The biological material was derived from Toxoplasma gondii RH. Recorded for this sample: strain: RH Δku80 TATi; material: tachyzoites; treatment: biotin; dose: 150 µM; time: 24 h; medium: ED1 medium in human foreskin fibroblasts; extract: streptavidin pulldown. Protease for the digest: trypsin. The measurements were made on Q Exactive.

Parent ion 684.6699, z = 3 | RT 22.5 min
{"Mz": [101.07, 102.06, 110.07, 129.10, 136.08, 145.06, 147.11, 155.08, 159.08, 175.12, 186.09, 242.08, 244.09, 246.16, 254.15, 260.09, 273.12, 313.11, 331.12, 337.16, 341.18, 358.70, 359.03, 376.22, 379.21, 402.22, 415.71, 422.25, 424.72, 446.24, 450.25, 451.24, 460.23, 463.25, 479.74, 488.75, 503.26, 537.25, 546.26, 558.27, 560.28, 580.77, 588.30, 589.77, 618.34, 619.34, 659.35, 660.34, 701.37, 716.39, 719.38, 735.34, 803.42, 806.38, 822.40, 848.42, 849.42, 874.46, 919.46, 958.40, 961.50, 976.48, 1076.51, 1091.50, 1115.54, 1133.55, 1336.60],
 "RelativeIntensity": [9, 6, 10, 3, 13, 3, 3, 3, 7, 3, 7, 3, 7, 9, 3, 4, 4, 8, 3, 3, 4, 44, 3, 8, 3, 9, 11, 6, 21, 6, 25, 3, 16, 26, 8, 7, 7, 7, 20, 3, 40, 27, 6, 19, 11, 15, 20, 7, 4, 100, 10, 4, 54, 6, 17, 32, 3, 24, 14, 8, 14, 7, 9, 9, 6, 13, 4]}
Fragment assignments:
147.11: y1
376.22: y3
463.25: y4
619.34: y6
716.39: y7
358.70: y7(2+)
803.42: y8
402.22: y8(2+)
874.46: y9
961.50: y10
1076.51: y11
1133.55: y12
379.21: b4
450.25: b5
618.34: b7
719.38: b8
848.42: b9
424.72: b9(2+)
919.46: b10
460.23: b10(2+)
976.48: b11
488.75: b11(2+)
1091.50: b12
546.26: b12(2+)
589.77: b13(2+)
1336.60: b15
129.10: y1-H2O
1115.54: y12-H2O
558.27: y12-H2O(2+)
701.37: b8-H2O
415.71: b9-H2O(2+)
451.24: b10-H2O(2+)
479.74: b11-H2O(2+)
537.25: b12-H2O(2+)
580.77: b13-H2O(2+)
422.25: a5
155.08: int PG
159.08: int SA
242.08: int GDS-H2O
244.09: int AGD
254.15: int PGV
260.09: int GDS
331.12: int AGDS
337.16: int GAHA
341.18: int APAT
101.07: immonium Q
102.06: immonium E
110.07: immonium H
ID: IGAHAPATEAGDSASPGVSTQK
Confidence: very strong
Modifications: none
Intensity explained: 79%
Bonds covered: 15 of 21
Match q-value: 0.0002
Protein: Acetyl-coA carboxylase (BN1205_071180, V4YZX5)
Species: Toxoplasma gondii
Measured neutral mass: 2050.988 Da